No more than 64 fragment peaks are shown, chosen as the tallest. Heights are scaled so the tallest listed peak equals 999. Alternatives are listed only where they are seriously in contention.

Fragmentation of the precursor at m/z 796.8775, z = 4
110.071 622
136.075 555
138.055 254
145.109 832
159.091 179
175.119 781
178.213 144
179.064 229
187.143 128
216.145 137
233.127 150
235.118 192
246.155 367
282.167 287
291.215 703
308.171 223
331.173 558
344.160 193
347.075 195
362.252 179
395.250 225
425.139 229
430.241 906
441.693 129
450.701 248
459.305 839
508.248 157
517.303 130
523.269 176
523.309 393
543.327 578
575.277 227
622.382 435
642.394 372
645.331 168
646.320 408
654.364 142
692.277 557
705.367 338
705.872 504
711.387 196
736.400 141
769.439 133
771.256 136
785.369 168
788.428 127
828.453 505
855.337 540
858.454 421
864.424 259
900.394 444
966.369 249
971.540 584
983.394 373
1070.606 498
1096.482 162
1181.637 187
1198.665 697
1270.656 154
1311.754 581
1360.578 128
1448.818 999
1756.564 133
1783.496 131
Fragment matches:
  175.119 y1
  692.277 y6
  855.337 y7
  983.394 y8
  1096.482 y9
  1360.578 y11
  216.145 b1
  331.173 b2
  430.241 b3
  543.327 b4
  642.394 b5
  828.453 b7
  864.424 b15++
  966.369 y8-NH3
  425.139 internal-HGDD
  110.071 Imm-H
  136.075 Imm-Y
  145.109 intact tag
Best match: [iTRAQ4plex]-ADVIVADPHLQHGDDPYTLQYGQC[Carbamidomethyl]GDR
Certainty: 0.99
Mods: an iTRAQ 4-plex tag on the N-terminus and carbamidomethylation on C24; Molecular formula: C134[13C]3H206N39[15N]O46S; Precursor neutral mass: 3183.481 Da

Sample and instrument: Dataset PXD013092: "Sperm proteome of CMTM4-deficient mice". The analysed material came from Mus musculus. Experimental condition: material: sperm; itraq mix: Cmtm4 knockout and wild type. The protease here was trypsin. Run on Q Exactive.